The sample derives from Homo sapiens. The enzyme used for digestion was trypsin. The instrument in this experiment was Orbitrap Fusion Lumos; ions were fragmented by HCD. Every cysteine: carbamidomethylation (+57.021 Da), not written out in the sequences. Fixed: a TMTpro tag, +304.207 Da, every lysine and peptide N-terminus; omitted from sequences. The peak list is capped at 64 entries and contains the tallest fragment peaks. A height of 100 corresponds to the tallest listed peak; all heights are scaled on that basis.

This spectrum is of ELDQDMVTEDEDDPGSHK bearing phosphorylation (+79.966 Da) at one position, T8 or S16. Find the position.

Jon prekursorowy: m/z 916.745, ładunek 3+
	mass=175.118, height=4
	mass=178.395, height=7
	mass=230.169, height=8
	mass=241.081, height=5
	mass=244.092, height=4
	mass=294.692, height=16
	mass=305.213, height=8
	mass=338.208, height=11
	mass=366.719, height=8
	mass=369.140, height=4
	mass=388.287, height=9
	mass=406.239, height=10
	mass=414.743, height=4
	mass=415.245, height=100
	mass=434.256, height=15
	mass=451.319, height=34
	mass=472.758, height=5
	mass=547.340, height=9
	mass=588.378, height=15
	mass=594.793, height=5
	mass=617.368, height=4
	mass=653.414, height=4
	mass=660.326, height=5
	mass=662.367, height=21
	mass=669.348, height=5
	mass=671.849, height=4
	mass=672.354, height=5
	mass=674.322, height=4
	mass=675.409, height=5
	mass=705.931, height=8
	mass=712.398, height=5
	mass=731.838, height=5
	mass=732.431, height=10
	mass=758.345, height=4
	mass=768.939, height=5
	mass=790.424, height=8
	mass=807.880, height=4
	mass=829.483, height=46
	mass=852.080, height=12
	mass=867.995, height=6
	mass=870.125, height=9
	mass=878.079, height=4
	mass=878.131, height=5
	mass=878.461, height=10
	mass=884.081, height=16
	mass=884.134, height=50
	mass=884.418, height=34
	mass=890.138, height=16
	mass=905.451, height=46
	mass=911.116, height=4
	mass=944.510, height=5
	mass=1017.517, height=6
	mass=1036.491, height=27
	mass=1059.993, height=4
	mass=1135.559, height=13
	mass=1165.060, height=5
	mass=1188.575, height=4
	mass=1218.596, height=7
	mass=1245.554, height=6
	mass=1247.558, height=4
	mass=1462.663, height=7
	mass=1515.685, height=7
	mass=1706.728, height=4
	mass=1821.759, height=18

y3^2 at 338.208, y5^2 at 415.245 and y5 at 829.483 will fit T8 but will not fit S16. T8 is the modified position, so the peptide reads ELDQDMVT[Phospho]EDEDDPGSHK.

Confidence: very high, 99%
Annotated peaks: {"y1": 451.319, "y2": 588.378, "y2^2": 294.692, "y3": 675.409, "y3^2": 338.208, "y4": 732.431, "y4^2": 366.719, "y5": 829.483, "y5^2": 415.245, "y6": 944.510, "y6^2": 472.758, "y8": 1188.575, "y8^2": 594.793, "b1": 434.256, "b2": 547.340, "b3": 662.367, "b4": 790.424, "b5": 905.451, "b6": 1036.491, "b7": 1135.559, "y5-H2O^2": 406.239, "y11-H3PO4": 1515.685, "y11-H3PO4^2": 758.345, "y12-H3PO4^2": 807.880, "b8-H3PO4": 1218.596, "b10-H3PO4": 1462.663, "b12-H3PO4": 1706.728, "b13-H3PO4": 1821.759, "parent-H3PO4^3": 884.081, "int(DQ)": 244.092, "whole tag": 305.213, "parent-H3PO4^3 isotope": 884.418}